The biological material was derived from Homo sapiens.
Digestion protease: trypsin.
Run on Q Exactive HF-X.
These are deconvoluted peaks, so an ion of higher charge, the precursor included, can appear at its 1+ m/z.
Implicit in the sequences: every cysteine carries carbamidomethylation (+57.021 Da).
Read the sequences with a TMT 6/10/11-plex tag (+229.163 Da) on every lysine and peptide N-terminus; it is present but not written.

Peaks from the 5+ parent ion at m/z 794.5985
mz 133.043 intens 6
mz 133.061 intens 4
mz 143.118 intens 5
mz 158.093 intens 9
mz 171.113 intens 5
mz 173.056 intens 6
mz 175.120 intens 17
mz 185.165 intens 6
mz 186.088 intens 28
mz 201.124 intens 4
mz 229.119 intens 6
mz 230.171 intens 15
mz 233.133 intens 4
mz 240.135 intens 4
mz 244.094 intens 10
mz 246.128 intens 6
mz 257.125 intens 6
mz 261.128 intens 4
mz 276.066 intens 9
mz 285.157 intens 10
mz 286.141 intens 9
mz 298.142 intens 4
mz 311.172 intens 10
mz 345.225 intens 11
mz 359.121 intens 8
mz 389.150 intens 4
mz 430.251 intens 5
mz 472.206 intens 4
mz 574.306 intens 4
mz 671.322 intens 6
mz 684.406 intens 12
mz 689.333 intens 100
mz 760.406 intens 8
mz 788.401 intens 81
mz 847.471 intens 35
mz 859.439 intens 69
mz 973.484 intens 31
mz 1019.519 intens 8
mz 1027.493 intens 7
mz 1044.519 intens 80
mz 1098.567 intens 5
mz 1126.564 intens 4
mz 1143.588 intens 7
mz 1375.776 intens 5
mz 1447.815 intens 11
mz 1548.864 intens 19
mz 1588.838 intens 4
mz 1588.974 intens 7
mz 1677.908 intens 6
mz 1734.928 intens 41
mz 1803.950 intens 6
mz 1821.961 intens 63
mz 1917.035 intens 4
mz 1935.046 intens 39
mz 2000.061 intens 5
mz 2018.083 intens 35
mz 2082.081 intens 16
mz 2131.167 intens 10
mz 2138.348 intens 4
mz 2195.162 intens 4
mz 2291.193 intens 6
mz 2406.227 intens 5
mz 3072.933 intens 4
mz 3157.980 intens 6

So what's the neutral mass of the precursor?
It comes to 3967.956 Da, via (m/z − 1.00728) × 5.

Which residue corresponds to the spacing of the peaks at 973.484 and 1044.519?
Gap 71.035: alanine (A), residue mass 71.037.

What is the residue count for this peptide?
It contains 34 residues.

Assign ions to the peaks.
- 175.120: y1
- 345.225: y3
- 684.406: y6
- 847.471: y7
- 1019.519: y9
- 1447.815: y11
- 1548.864: y12
- 1677.908: y13
- 1734.928: y14
- 1821.961: y15
- 1935.046: y16
- 2082.081: y17
- 2195.162: y18
- 430.251: b2
- 574.306: b4
- 689.333: b5
- 788.401: b6
- 859.439: b7
- 973.484: b8
- 1044.519: b9
- 1143.588: b10
- 158.093: y1-17
- 1803.950: y15-18
- 1917.035: y16-18
- 2018.083: y17-64
- 2131.167: y18-64
- 2291.193: y19-64
- 2406.227: y20-64
- 671.322: b5-18
- 1027.493: b9-17
- 1126.564: b10-17
- 760.406: a6
- 143.118: int. VA-28
- 171.113: int. VA
- 173.056: int. DG
- 186.088: int. AN
- 201.124: int. LS
- 229.119: int. LD
- 233.133: int. IM[+15.9949]-28
- 244.094: int. DGA
- 257.125: int. ANA
- 261.128: int. IM[+15.9949]
- 276.066: int. DC
- 285.157: int. VAN
- 286.141: int. DVA
- 359.121: int. DGAD
- 389.150: int. DCI
- 133.043: imm(C(cam))
- 230.171: tag ion

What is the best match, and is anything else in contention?
AEGSDVANAVLDGADCIM[+15.9949]LSGETAKGDYPLEAVR - near certain

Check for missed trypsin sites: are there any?
1, on the C-terminal side of K25.